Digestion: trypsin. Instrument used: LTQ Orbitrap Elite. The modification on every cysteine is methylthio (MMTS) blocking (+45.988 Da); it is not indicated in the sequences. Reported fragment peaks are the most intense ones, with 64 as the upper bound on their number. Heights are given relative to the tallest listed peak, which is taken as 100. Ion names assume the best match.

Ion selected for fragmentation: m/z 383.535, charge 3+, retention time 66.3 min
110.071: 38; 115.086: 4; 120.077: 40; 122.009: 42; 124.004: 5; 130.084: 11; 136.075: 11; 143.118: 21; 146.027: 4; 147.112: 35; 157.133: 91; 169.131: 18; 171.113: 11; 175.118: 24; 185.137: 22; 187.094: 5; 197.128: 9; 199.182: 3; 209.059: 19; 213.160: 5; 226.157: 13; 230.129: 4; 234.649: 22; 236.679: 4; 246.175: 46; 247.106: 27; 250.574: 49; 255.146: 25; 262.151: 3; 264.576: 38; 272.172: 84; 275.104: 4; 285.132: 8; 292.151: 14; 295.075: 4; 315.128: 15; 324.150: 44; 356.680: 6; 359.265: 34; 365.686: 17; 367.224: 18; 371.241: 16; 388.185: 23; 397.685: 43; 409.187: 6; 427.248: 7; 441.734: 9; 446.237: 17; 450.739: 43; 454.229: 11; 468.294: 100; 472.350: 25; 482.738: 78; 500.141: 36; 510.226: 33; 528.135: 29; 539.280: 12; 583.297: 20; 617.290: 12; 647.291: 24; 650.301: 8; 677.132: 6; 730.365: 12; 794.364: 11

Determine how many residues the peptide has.
10 amino acid residues.

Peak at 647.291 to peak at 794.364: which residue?
Gap: 147.073 | Match: phenylalanine (F) | Residue mass: 147.068

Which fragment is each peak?
y1 175.118, y2 262.151, y3 409.187, y5 647.291, y5^2+ 324.150, y6 794.364, y6^2+ 397.685, y7^2+ 454.229, y8^2+ 482.738, y9^2+ 539.280, y4-CH4SO 446.237, y4-NH3^2+ 247.106, y5-CH4SO 583.297, y5-CH4SO^2+ 292.151, y6-CH4SO 730.365, y6-CH4SO^2+ 365.686, y8-CH4SO^2+ 450.739, a2 157.133, Imm-H 110.071

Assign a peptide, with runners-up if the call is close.
ALGLFHTM[+15.9949]SR, probability 99%

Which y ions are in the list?
y1, y2, y3, y5, y6, y7, y8 and y9.